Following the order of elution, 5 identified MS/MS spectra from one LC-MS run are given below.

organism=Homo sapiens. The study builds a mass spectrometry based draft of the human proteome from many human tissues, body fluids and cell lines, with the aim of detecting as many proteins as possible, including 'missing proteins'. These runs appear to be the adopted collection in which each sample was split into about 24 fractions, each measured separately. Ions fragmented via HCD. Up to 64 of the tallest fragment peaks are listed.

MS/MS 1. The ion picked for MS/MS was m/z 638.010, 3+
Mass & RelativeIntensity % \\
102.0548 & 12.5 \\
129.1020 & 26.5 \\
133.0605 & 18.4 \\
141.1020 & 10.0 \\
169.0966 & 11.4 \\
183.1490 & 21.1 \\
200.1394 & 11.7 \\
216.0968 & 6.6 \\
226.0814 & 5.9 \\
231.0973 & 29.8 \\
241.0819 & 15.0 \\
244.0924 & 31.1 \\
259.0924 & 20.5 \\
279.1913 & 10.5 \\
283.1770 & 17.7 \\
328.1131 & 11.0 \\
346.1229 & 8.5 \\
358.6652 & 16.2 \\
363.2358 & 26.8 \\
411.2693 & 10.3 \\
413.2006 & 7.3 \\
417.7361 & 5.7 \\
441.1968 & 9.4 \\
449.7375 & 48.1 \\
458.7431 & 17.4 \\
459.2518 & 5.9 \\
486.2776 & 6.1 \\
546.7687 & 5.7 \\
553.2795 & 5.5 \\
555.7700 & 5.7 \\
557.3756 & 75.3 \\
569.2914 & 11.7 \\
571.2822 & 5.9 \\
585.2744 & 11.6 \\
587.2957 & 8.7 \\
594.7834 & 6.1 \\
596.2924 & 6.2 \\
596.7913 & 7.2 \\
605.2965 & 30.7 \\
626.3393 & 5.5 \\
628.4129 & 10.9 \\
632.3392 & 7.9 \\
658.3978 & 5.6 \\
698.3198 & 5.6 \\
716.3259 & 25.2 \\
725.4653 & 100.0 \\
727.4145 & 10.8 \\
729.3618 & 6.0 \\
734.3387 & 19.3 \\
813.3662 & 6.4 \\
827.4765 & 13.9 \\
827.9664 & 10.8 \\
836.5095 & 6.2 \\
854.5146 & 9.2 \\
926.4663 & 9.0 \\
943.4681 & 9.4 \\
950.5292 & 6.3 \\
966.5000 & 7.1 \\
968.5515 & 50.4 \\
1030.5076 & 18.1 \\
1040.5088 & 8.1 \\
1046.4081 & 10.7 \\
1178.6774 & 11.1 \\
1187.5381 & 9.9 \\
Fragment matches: {"725.47": "y7", "557.38": "y5", "968.55": "y9", "244.09": "internal NE", "231.10": "a2", "363.24": "y7²⁺", "129.10": "y1-H2O", "716.33": "b6-H2O", "259.09": "b2", "734.34": "b6", "283.18": "internal PGK", "358.67": "b6-H2O²⁺", "241.08": "b2-H2O", "827.48": "y15²⁺", "102.05": "a1", "569.29": "b5-H2O", "585.27": "b10-H2O²⁺", "169.10": "internal PA", "1178.68": "y11", "328.11": "b3-H2O", "628.41": "y6", "727.41": "y13²⁺", "279.19": "y5²⁺", "411.27": "internal PGKK", "141.10": "internal PA-CO", "441.20": "b4-H2O", "854.51": "y8", "926.47": "b8-H2O", "587.30": "b5", "346.12": "b3", "1040.51": "b9-H2O", "632.34": "prec-NH3³⁺", "216.10": "internal NE-CO", "950.53": "y9-H2O", "226.08": "internal NE-H2O"}
Candidates, best first:
* EESIKM(ox)PINEPAPGKKK 99%

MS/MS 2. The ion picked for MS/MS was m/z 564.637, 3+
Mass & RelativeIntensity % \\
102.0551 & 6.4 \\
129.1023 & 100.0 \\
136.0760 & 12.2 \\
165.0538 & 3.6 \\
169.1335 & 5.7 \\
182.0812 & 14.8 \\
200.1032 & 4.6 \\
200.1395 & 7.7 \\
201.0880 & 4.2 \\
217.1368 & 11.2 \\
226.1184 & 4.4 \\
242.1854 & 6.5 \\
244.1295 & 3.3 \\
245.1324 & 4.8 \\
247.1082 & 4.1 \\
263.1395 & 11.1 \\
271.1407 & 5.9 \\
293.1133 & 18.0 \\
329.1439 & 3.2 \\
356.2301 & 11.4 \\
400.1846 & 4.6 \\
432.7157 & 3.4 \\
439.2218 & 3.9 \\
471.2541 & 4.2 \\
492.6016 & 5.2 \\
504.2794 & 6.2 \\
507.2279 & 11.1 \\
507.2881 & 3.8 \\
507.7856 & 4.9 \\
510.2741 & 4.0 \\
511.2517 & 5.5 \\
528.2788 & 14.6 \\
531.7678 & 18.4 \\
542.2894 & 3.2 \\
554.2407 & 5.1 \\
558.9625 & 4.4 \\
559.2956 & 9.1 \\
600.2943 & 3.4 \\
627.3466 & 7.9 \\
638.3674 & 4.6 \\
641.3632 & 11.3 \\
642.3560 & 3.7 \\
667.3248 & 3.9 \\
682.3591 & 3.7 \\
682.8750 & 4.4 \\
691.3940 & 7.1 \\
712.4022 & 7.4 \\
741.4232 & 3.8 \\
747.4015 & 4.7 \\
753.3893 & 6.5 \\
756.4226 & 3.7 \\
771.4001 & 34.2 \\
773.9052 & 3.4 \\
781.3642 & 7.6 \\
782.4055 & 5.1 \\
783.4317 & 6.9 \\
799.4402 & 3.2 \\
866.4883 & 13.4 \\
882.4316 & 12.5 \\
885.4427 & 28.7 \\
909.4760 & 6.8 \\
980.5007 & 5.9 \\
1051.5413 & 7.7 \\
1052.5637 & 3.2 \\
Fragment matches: {"293.11": "y2-H2O", "182.08": "y1", "528.28": "b5", "136.08": "imm. Y", "356.23": "internal KNL", "641.36": "b6", "627.35": "b12²⁺", "200.14": "b2", "1051.54": "y9", "781.36": "y6", "712.40": "b7", "691.39": "b13²⁺", "783.43": "b8", "909.48": "y7", "102.06": "imm. E", "504.28": "b10-H2O²⁺", "980.50": "y8", "511.25": "b5-NH3", "554.24": "y4", "782.41": "y14²⁺", "747.40": "b14-NH3²⁺", "400.18": "internal AEAQ", "682.88": "b13-NH3²⁺", "558.96": "prec-NH3³⁺", "471.25": "internal KNLD", "510.27": "b5-H2O", "439.22": "y3", "667.32": "y5", "682.36": "y12²⁺", "773.91": "y14-NH3²⁺", "329.14": "internal EAQ"}
Candidates, best first:
* KAEAQIAAKNLDKEY 99%

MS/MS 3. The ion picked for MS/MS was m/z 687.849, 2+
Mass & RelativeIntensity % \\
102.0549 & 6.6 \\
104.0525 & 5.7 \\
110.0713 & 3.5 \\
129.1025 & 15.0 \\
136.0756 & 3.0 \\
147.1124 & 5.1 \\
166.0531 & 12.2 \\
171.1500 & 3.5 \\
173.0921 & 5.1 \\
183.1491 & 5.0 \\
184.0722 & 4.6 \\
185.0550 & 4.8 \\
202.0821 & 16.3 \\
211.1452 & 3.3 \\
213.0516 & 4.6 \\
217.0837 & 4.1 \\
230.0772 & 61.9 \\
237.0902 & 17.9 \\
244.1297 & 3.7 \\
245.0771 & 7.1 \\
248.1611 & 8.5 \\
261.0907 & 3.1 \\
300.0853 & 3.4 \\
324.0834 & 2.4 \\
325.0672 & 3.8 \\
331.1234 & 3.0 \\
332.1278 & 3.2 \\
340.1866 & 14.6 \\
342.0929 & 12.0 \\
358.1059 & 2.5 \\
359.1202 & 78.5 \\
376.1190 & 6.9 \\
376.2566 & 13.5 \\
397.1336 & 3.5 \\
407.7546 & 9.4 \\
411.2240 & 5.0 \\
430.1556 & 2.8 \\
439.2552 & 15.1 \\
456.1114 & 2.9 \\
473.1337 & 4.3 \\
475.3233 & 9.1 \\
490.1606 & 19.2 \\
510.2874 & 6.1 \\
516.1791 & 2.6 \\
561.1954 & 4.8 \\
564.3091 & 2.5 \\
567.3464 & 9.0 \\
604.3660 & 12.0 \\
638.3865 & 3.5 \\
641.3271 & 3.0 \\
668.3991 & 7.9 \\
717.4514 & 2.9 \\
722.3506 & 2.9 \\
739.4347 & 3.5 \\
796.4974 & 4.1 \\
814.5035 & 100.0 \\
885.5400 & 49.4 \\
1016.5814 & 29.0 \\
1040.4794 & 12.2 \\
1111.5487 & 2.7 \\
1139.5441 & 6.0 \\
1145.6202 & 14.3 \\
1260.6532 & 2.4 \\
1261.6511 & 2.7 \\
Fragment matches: {"814.50": "y7", "359.12": "b3", "230.08": "b2", "885.54": "y8", "1016.58": "y9", "490.16": "b4", "202.08": "a2", "439.26": "internal PIEV", "129.10": "y1-H2O", "340.19": "internal PIE", "1145.62": "y10", "376.26": "y3", "342.09": "b3-NH3", "604.37": "y5", "407.75": "y7²⁺", "475.32": "y4", "567.35": "internal PIEVK", "248.16": "y2", "668.40": "internal PIEVKT", "245.08": "internal DE", "376.12": "internal DEM", "102.05": "imm. E", "104.05": "imm. M", "147.11": "y1", "183.15": "internal PI-CO", "411.22": "internal APIE", "561.20": "b5", "213.05": "b2-NH3", "473.13": "b4-NH3", "217.08": "internal DE-CO", "796.50": "y7-H2O", "211.15": "internal PI", "332.13": "internal EMA", "261.09": "internal EM", "331.12": "a3", "717.45": "y6", "1261.65": "y11 13C", "358.11": "internal DEM-H2O", "564.31": "y10-H2O²⁺", "1260.65": "y11"}
Candidates, best first:
* NDEMAPIEVKTK 99%

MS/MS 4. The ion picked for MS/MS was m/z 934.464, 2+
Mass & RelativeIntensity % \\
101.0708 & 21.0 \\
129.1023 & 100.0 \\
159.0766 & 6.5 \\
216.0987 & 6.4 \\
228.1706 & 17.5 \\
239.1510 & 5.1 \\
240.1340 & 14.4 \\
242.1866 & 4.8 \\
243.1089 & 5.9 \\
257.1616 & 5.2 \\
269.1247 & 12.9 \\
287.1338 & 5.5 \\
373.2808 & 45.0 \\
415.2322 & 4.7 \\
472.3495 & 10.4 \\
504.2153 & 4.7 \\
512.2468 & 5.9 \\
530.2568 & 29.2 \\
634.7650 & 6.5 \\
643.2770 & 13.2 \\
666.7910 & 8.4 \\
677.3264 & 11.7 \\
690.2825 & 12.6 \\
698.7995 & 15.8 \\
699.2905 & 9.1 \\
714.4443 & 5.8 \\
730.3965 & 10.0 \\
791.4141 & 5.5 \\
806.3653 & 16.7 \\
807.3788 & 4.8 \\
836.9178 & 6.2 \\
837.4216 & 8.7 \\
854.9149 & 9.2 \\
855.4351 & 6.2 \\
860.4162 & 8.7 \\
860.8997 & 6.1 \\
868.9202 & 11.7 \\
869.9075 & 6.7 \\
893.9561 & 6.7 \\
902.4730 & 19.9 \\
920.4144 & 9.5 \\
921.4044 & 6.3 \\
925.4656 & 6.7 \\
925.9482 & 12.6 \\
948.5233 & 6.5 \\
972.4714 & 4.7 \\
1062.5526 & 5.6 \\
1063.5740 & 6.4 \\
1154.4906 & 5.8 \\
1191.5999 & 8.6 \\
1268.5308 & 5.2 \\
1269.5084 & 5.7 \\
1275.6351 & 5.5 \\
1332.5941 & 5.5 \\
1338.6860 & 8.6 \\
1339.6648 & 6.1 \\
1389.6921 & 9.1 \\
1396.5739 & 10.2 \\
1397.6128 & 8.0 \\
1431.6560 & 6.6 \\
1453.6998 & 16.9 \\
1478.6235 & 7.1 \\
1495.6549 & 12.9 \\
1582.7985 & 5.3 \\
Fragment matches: {"373.28": "y3", "530.26": "b5", "101.07": "imm. Q", "228.17": "internal VK", "1453.70": "y12", "806.37": "b7", "698.80": "b12²⁺", "269.12": "b3-H2O", "1495.65": "b13", "925.95": "prec-NH3²⁺", "690.28": "b12-NH3²⁺", "868.92": "b15²⁺", "677.33": "b6", "472.35": "y4", "1396.57": "b12", "920.41": "b8", "860.42": "b15-NH3²⁺", "1338.69": "y11", "1191.60": "y10", "1478.62": "b13-NH3", "925.47": "prec-H2O²⁺", "1431.66": "b13-CH4SO", "948.52": "y8", "159.08": "b2", "634.77": "b11²⁺", "216.10": "internal SQ", "855.44": "y14²⁺", "512.25": "b5-H2O", "243.11": "internal NQ", "714.44": "y6", "1154.49": "b10", "1062.55": "y9", "791.41": "y13²⁺", "287.13": "b3", "1268.53": "b11", "257.16": "internal QK", "242.19": "internal KL", "415.23": "b4", "504.22": "b9²⁺"}
Candidates, best first:
* ASQKDFENSM(ox)NQVKLL 99%

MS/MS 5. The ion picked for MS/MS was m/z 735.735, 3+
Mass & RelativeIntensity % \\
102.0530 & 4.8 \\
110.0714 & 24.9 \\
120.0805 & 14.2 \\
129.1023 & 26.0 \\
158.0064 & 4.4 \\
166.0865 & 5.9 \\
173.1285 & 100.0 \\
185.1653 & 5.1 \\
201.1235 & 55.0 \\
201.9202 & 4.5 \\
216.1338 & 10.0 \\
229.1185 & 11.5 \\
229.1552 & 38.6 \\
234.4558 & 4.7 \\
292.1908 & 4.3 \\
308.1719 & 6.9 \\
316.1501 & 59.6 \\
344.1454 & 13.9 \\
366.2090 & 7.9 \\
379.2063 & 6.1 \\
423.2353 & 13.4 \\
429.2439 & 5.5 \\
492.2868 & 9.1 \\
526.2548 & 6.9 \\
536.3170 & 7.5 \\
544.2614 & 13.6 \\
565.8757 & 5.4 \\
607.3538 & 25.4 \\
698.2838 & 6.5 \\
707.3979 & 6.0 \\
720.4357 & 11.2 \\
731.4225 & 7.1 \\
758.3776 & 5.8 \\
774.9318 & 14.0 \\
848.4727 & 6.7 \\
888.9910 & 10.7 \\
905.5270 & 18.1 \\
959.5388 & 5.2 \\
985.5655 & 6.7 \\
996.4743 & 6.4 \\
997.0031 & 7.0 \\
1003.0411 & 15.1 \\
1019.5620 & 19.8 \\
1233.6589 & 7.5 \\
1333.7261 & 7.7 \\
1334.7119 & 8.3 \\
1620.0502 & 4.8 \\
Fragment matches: {"173.13": "a2", "316.15": "b3", "201.12": "b2", "229.16": "y2", "607.35": "y6", "110.07": "imm. H", "1019.56": "y11", "905.53": "y10", "1003.04": "y20²⁺", "774.93": "y16²⁺", "344.15": "internal DLD", "544.26": "b5", "423.24": "y4", "229.12": "internal LD", "720.44": "y7", "888.99": "y18²⁺", "216.13": "internal SK", "366.21": "y3", "1333.73": "y14", "536.32": "y5", "731.42": "y15²⁺", "526.25": "b5-H2O", "308.17": "internal LGH", "379.21": "internal ALGH"}
Candidates, best first:
* SLDLDISKTNVNGGAIALGHPL 99%